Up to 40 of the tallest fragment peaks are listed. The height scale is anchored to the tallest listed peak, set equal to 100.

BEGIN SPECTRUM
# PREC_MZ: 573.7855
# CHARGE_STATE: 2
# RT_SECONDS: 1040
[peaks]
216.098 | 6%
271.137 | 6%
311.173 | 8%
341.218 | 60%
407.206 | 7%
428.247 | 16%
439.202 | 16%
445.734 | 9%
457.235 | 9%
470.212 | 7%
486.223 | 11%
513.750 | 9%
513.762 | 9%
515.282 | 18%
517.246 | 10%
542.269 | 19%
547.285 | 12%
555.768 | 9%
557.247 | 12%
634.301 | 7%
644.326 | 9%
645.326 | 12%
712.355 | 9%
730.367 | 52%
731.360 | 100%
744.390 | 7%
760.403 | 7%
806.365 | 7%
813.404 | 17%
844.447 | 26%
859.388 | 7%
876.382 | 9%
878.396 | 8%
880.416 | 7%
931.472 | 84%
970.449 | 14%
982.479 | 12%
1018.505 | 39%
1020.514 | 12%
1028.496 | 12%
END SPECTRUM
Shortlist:
  [Carbamidomethyl]-ASSLSESSPPK (75%)
  anything else (25%)
Neutral mass: 1145.556 Da
What each peak is:
216.10  b2
341.22  y3
428.25  y4
457.24  y9-H2O^2
515.28  y5
644.33  y6
731.36  y7
844.45  y8
931.47  y9
1018.51  y10

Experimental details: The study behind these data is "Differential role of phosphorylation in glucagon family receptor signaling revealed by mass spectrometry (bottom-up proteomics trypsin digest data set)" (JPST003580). Material from Homo sapiens was analysed. Conditions of this sample: strain: FreeStyle 293-F; material: cells; treatment: vehicle (DMSO); time: 10 min. Peptides were produced with trypsin as the protease.